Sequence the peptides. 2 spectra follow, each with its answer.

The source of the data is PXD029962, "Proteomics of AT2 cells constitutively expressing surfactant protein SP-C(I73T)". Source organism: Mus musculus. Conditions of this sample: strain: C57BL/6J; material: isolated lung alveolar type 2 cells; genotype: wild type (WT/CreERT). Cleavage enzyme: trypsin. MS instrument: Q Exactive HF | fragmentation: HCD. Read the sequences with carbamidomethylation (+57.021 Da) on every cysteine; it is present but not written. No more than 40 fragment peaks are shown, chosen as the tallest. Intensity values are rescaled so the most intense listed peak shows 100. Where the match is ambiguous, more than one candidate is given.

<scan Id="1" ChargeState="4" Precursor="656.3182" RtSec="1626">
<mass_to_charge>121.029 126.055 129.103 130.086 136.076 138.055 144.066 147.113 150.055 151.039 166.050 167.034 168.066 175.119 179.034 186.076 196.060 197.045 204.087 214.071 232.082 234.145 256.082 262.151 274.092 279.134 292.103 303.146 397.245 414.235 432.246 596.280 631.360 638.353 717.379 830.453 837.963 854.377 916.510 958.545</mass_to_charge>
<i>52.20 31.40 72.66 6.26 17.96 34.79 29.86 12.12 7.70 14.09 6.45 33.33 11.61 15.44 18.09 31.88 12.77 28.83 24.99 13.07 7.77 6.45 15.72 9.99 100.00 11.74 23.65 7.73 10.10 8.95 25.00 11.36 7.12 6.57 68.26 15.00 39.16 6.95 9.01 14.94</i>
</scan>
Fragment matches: 129.103: y(1)-H2O, 130.086: y(1)-NH3, 138.055: oxonium HexNAc fragment, 144.066: oxonium HexNAc fragment, 147.113: y(1), 168.066: oxonium HexNAc-2H2O, 186.076: oxonium HexNAc-H2O, 204.087: oxonium HexNAc, 234.145: y(2), 274.092: oxonium NeuAc-H2O, 292.103: oxonium NeuAc, 414.235: y(4)-H2O, 432.246: y(4), 631.360: b(5), 717.379: y(7), 830.453: b(7), 837.963: Y0++, 916.510: y(9), 958.545: b(8)
Candidates, best first:
1. KLQNFQAKPSTPTSK, carrying O-linked sugar of composition HexNAc1Hex1NeuAc2 (+947.323 Da) at an undetermined site	90%
Precursor neutral mass: 2621.244 Da

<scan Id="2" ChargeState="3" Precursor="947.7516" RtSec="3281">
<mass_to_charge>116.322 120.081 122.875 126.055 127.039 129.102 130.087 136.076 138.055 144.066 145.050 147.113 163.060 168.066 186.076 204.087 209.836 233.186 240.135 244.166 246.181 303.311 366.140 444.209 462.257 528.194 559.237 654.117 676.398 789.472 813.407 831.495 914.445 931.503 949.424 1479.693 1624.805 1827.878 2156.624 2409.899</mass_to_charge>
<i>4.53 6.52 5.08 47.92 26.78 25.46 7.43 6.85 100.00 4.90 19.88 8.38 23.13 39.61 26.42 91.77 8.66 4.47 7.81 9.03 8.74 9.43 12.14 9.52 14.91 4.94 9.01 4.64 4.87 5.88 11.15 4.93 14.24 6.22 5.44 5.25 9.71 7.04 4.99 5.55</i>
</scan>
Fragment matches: 129.102: y(1)-H2O, 130.087: y(1)-NH3, 136.076: imm. Y, 138.055: oxonium HexNAc fragment, 144.066: oxonium HexNAc fragment, 147.113: y(1), 168.066: oxonium HexNAc-2H2O, 186.076: oxonium HexNAc-H2O, 204.087: oxonium HexNAc, 240.135: b(2)-H2O, 246.181: y(2), 366.140: oxonium HexHexNAc, 444.209: b(4), 462.257: y(4), 528.194: oxonium Hex2HexNAc, 559.237: b(5), 789.472: y(7), 914.445: Y1++, 949.424: b(8), 1479.693: y(13)-NH3, 1624.805: Y0, 1827.878: Y1
Candidates, best first:
1. KEADDYN(+1216.42)LTISEVK	90%
Intensity explained: 67% | Protein match: Mucin-1 (Muc1, Q02496) | Precursor neutral mass: 2840.233 Da | Order taken from the database: K1-D4, Y6-N7, T9-I10, S11-E12